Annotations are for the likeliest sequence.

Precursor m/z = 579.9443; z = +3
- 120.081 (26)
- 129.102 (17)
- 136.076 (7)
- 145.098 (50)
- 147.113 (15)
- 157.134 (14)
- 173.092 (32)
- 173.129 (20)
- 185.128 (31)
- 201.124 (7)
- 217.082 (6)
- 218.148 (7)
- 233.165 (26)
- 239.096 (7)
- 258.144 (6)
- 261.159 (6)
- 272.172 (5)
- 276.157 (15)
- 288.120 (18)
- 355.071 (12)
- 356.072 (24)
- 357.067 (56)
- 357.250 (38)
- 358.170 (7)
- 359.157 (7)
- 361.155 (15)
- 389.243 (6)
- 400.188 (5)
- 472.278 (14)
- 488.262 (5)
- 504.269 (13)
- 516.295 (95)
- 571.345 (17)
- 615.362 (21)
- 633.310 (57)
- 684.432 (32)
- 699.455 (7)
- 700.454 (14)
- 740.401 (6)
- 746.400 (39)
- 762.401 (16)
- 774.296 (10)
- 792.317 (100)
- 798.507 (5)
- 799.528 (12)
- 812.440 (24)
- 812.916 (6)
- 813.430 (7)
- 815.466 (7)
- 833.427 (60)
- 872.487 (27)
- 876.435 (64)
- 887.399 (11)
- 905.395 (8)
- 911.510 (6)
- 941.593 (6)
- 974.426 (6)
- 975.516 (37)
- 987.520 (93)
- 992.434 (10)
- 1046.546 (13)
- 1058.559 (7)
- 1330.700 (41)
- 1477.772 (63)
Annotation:
120.08,imm F
129.10,y1-H2O
147.11,y1
258.14,y2-H2O
276.16,y2
358.17,b3
389.24,y3
504.27,y4
633.31,y5
746.40,y6
774.30,b7-H2O
792.32,b7
833.43,y7
887.40,b8-H2O
905.40,b8
974.43,b9-H2O
992.43,b9
Interpretation: KNDFDGDLSIEDIEK - very strong, 99%
Theoretical neutral mass: 1736.8105 Da; Explained intensity: 28%; Order taken from the database: K1-D3, F4-D7

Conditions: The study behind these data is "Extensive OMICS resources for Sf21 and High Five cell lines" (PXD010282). Organisms in this study: Spodoptera frugiperda and Trichoplusia ni. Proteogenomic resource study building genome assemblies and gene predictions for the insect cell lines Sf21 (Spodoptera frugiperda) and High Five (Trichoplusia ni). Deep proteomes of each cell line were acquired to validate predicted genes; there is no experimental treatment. Experimental condition: strain: High Five; material: cells; extract: tryptic peptides, high pH reversed-phase prefractionated; method: MaxQuant Andromeda peak list, HCD FTMS. The proteins underwent trypsin digestion. Peaks come from MaxQuant's processed lists, in which most multiply charged fragments are given as 1+.